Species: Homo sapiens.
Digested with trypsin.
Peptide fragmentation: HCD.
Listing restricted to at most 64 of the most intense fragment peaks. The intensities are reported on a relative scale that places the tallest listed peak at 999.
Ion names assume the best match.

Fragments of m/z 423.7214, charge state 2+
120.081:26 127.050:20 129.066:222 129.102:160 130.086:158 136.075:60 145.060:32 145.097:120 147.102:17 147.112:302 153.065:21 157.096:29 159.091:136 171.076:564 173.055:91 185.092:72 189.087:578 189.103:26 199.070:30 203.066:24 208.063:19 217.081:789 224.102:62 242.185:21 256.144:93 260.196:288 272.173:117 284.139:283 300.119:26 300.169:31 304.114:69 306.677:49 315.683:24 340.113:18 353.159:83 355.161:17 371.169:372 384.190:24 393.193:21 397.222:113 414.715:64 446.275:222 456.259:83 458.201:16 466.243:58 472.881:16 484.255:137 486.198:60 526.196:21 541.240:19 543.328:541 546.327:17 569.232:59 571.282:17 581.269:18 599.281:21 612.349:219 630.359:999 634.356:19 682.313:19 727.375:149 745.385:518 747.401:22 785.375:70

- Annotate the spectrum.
  630.36: y5
217.08: b2
189.09: a2
543.33: y4
745.39: y6
371.17: int SPW
147.11: y1
260.20: y2
284.14: int PW
446.28: y3
612.35: y5-H2O
129.10: y1-H2O
130.09: y1-NH3
727.38: y6-H2O
484.26: int SPWI
159.09: W immonium
272.17: int WI-CO
397.22: int PWI
256.14: int PW-CO
353.16: int SPW-H2O
185.09: int SP
304.11: b3
414.72: parent-H2O^2
486.20: int DSPW
569.23: b5-H2O
306.68: y5-H2O^2
300.17: int WI
199.07: b2-H2O
157.10: int SP-CO
300.12: int DSP
315.68: y5^2
203.07: int DS
242.19: y2-H2O
682.31: b6-H2O

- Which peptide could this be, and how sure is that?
  TDSPWIK
Estimated confidence: 99%
Alternative assignments: nothing close